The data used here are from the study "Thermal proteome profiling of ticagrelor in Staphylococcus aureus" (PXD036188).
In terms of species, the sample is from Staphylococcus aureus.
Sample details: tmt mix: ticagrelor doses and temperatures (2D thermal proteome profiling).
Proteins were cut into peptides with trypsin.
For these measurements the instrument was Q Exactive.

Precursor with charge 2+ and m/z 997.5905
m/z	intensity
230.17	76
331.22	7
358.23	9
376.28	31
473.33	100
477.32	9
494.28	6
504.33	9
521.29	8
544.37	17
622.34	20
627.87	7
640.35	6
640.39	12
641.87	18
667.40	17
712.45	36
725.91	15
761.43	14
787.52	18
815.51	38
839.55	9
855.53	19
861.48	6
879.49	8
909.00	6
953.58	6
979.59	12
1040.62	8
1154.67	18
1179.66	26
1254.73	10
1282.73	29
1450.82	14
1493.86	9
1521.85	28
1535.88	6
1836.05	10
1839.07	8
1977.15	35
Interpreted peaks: 376.28 y1 +K(tmt) | 473.33 y2 +P | 544.37 y3 +A | 712.45 y5 +PA | 1179.66 y9 | 815.51 b3 +(tmt)-NNK(tmt) | 1040.62 b5 +PQ | 1154.67 b6 +N | 1282.73 b7 +Q | 641.87 b7(2+) | 1450.82 b9 +PA | 725.91 b9(2+) | 1521.85 b10 +A | 761.43 b10(2+) | 787.52 a3 | 1254.73 a7 | 1493.86 a10 | 230.17 intact tag
Hits:
* (tmt)-NNK(tmt)PQNQPAAPK(tmt): confident
Mods: a TMT 6/10/11-plex tag on the N-terminus, a TMT 6/10/11-plex tag on K3 and a TMT 6/10/11-plex tag on K12
Chemical formula: C79[13C]12H151N22[15N]3O24
Precursor mass error: -0.6 ppm
Cleavages seen: 7 of 11
Protein: Translation initiation factor IF-2 (infB, P65133)
Position in protein: 109-120
Neutral mass: 1993.166 Da